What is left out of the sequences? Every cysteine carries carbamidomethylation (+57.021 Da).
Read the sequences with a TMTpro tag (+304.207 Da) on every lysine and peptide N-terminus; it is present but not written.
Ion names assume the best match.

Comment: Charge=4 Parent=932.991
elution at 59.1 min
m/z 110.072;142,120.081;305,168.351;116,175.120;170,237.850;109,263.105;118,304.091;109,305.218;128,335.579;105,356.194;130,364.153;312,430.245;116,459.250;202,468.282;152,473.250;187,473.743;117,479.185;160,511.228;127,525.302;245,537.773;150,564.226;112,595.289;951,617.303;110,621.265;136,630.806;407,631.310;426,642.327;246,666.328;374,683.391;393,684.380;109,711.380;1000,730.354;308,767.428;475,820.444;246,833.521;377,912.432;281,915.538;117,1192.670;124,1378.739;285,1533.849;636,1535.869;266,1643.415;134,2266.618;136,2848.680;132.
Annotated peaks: 175.120 is y1 | 833.521 is y4 | 1192.670 is y7 | 1533.849 is y10 | 767.428 is y10^2 | 468.282 is b1 | 525.302 is b2 | 711.380 is b3 | 473.250 is b5^2 | 537.773 is b6^2 | 595.289 is b7^2 | 630.806 is b8^2 | 666.328 is b9^2 | 730.354 is b10^2 | 683.391 is a3 | 263.105 is int(DF) | 364.153 is int(FTD) | 621.265 is int(PHEDAA) | 110.072 is immonium H | 120.081 is immonium F | 305.218 is intact tag | 631.310 is b8^2 isotope
Proposed sequence: YGWPHEDAAQFTDFLIPMLEMVPEKR
Conf.: almost certain
Modifications: only the fixed ones | Chemical formula: C160[13C]14H260N36[15N]4O46S2 | Intensity explained: 68% | Cleavages seen: 13 of 25 | Order taken from the database: P4-H5, F11-I16, P17-L19, E20-V22, P23-K25

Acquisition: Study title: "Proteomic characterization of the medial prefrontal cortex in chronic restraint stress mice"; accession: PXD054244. The sample was taken from Mus musculus. Conditions of this sample: material: medial prefrontal cortex. The sample was digested using trypsin. Instrument = Orbitrap Fusion Lumos.